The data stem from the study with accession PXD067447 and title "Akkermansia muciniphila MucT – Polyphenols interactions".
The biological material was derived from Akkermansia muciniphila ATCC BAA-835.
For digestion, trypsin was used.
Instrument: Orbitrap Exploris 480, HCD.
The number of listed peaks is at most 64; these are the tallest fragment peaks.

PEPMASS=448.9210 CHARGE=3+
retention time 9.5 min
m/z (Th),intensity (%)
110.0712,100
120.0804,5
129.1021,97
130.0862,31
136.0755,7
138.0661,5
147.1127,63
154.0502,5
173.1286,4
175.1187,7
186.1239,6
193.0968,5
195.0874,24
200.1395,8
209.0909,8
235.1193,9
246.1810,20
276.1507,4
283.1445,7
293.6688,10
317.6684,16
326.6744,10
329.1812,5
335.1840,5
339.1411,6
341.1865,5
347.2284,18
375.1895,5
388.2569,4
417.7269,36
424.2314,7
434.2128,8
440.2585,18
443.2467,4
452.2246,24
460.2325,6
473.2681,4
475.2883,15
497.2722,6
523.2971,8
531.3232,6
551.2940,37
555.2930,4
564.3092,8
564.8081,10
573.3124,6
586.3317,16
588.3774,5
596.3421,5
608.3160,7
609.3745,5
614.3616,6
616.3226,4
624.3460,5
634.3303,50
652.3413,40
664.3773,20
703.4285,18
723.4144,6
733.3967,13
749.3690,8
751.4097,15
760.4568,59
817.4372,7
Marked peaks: 147.11 (y_1 +K) | 388.26 (y_4 +GAI) | 475.29 (y_5 +S) | 588.38 (y_6 +L) | 817.44 (y_8 +ND) | 473.27 (y_9 2+ +K) | 573.31 (y_11 2+ +EA) | 200.14 (b_2 +AK) | 329.18 (b_3 +E) | 129.10 (y_1-H2O) | 130.09 (y_1-NH3) | 564.31 (y_11-H2O 2+) | 564.81 (y_11-NH3 2+) | 624.35 (b_6-H2O) | 443.25 (p-NH3 3+)
Match: AKEAKNDLSGAIK
How sure: 0.99
PTMs: none | Calculated mass: 1343.7409 Da | Error: +0.2 ppm | Cleavages seen: 8 of 12 | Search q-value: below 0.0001 | Taxon: Akkermansia muciniphila | Stretches of unproven order: A1-K2, N6-D7, G10-I12
Apparently also in the isolation window: HGGSIVTVK, charge 2, m/z 449.26; its peaks: 195.09 (b_2) | 246.18 (y_2) | 339.14 (b_4) | 347.23 (y_3) | 452.22 (b_5) | 551.29 (b_6) | 652.34 (b_7) | 751.41 (b_8) | 760.46 (y_8)